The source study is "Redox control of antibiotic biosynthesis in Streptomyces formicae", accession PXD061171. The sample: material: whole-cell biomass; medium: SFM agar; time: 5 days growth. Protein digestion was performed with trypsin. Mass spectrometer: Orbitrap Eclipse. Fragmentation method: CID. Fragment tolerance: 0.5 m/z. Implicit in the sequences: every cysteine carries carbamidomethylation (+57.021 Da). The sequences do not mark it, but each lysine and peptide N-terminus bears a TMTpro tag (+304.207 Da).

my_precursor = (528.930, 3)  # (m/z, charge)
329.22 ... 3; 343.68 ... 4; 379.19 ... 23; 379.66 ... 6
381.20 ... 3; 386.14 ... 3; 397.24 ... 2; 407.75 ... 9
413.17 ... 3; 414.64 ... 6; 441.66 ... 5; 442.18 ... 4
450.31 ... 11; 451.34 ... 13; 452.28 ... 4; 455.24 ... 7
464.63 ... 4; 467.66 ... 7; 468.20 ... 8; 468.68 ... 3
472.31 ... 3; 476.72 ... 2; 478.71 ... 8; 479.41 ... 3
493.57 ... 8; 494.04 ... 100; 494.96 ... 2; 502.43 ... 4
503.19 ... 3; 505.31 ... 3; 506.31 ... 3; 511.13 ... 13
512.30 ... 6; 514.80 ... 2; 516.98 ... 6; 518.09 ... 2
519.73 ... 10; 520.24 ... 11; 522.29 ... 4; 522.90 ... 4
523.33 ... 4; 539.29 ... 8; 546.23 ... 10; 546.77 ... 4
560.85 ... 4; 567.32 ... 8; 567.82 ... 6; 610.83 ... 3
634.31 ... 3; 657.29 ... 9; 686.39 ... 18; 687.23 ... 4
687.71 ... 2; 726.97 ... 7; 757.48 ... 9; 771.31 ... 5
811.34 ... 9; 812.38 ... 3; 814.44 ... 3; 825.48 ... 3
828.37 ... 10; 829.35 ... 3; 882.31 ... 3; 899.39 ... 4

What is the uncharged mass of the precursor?
With 1.00728 as the proton mass, (m/z − 1.00728) × 3 = 1583.768 Da.

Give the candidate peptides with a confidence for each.
* YAFAGNYDGFR (prob. 0.99)

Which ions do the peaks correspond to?
379.19 y3, 386.14 y6++, 407.75 b5++, 414.64 y7++, 450.31 y8++, 468.20 b1, 494.04 y4, 494.96 y4 isotope, 539.29 b2, 546.23 b7++, 657.29 y5, 686.39 b3, 687.23 b3 isotope, 757.48 b4, 771.31 y6, 811.34 y7-NH3, 812.38 y7-NH3 isotope, 814.44 b5, 828.37 y7, 829.35 y7 isotope, 899.39 y8

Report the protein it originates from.
Secreted protein (J4032_20840, A0ABY3WPR8), residues 101 to 111 (other genes whose proteins hold it: 1).

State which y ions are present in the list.
y3, y4, y5, y6, y7 and y8.

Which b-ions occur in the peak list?
b1, b2, b3, b4, b5 and b7.

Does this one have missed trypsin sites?
The peptide contains none.